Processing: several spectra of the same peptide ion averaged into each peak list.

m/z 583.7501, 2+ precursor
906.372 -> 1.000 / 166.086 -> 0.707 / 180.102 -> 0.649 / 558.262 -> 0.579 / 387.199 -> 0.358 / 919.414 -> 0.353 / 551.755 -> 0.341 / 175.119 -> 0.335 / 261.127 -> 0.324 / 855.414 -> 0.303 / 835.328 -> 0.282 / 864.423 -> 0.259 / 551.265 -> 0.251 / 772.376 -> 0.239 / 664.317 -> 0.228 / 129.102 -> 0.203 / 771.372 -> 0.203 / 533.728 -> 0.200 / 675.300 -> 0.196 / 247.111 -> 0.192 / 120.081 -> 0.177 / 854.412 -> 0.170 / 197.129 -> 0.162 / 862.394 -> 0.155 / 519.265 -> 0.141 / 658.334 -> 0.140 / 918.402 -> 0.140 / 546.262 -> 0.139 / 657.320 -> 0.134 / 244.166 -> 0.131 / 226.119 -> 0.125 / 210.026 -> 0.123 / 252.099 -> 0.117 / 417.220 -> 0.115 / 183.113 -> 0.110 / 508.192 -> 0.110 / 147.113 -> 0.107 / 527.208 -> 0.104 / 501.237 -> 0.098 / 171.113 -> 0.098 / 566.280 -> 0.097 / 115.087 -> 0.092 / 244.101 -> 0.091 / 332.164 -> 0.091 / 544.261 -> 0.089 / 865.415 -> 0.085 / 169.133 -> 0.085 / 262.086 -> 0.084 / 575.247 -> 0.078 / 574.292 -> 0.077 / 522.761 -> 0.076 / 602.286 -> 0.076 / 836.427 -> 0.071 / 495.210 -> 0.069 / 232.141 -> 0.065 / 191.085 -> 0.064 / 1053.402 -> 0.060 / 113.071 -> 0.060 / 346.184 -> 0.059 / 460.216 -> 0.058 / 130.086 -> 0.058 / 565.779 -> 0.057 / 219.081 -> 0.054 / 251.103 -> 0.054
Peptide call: IM(ox)AC(cam)EEANGR
Estimated probability: 99%
Mods: oxidation on M2 and carbamidomethylation on C4
Formula: C44H75N15O18S2
Monoisotopic mass: 1165.4856 Da
Backbone bonds with an ion: 9 of 9
Residues whose order the peaks leave open: none
Fragment annotation: 906.37 = y8, 551.76 = precursor-CH4SO++, 175.12 = y1, 261.13 = b2, 675.30 = y6, 197.13 = b2-CH4SO, 546.26 = y5, 417.22 = y4, 527.21 = y9++, 332.16 = b3, 495.21 = y9-CH4SO++, 232.14 = y2, 1053.40 = y9, 346.18 = y3

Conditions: Sample organism: Escherichia coli. The technique used to fragment the peptides was HCD.